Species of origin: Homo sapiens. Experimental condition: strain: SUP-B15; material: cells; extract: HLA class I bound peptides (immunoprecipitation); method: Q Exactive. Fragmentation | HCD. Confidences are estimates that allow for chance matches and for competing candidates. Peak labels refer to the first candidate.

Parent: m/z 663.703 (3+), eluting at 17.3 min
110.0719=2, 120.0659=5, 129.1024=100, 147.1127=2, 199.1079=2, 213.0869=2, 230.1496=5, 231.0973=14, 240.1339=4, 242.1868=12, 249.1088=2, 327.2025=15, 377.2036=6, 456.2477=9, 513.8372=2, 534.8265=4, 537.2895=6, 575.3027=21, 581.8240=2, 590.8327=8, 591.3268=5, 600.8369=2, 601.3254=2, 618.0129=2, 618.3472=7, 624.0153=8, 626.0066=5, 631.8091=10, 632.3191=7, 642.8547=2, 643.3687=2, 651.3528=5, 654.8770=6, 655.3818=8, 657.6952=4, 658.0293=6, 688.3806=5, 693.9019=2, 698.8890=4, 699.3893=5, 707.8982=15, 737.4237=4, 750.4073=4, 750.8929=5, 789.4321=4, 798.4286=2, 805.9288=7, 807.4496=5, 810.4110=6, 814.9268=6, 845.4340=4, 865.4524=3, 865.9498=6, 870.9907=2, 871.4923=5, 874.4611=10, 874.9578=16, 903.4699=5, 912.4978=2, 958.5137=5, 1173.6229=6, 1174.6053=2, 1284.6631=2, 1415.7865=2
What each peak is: 120.0659 -> y1+, 249.1088 -> y2+, 377.2036 -> y3+, 575.3027 -> y5+, 688.3806 -> y6+, 789.4321 -> y7+, 903.4699 -> y8+, 810.4110 -> y14++, 874.4611 -> y15++, 626.0066 -> y16+++, 242.1868 -> b2+, 958.5137 -> b8+, 600.8369 -> b10++, 651.3528 -> b11++, 707.8982 -> b12++, 870.9907 -> b15++, 231.0973 -> y2-H2O+, 750.8929 -> y13-H2O++, 865.4524 -> y15-H2O++, 865.9498 -> y15-NH3++, 1284.6631 -> b11-NH3+, 642.8547 -> b11-NH3++, 698.8890 -> b12-H2O++, 699.3893 -> b12-NH3++, 798.4286 -> b14-NH3++, 657.6952 -> prec-H2O+++, 658.0293 -> prec-NH3+++, 327.2025 -> internal PTK, 456.2477 -> internal PTKE, 874.9578 -> y15++ M+1
Rank 1: LKKTETQEKNTLPTKET (very high)
Modified residues: none
Calculated mass: 1988.0790 Da
Explained intensity: 45%
Cleavages seen: 11 of 16
Protein's organism: Homo sapiens
Order not fixed by the main ion series: T4-E8, P13-T14